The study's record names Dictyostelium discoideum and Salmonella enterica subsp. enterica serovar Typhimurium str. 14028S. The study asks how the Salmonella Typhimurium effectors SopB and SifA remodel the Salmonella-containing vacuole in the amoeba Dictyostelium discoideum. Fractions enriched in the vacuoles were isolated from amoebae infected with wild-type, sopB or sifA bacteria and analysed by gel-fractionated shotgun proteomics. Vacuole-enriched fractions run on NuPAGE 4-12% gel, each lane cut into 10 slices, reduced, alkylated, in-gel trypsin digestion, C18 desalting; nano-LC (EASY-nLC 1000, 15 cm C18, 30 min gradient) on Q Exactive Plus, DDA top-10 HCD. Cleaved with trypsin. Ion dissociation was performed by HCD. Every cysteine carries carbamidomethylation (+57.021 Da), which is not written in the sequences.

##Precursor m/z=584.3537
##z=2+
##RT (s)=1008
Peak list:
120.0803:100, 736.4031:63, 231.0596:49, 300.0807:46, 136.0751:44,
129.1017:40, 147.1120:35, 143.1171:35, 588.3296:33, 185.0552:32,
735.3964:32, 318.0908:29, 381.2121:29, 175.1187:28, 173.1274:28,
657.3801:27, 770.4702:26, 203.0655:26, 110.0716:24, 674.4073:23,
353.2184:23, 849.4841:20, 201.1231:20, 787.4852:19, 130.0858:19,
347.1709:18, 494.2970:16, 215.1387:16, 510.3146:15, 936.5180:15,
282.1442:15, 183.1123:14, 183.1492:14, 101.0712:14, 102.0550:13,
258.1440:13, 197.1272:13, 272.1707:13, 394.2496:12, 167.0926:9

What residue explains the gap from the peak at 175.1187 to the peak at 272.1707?
Difference 97.0520, in line with proline (P) (residue mass 97.0528).

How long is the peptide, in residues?
10 residues.

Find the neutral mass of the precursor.
1166.693 Da = 2 × (m/z − 1.00728).

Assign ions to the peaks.
175.1187,y1 +R
272.1707,y2 +P
674.4073,y5 +FVR
787.4852,y6 +L
394.2496,y6 2+
282.1442,b3 +[Gln->pyro-Glu]-QVA
381.2121,b4 +V
494.2970,b5 +L
510.3146,y4-NH3
657.3801,y5-NH3
770.4702,y6-NH3
183.1123,a2
353.2184,a4
101.0712,immonium Q
120.0803,immonium F

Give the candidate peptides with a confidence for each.
* [Gln->pyro-Glu]-QVAVLFVRPR (prob. 98%)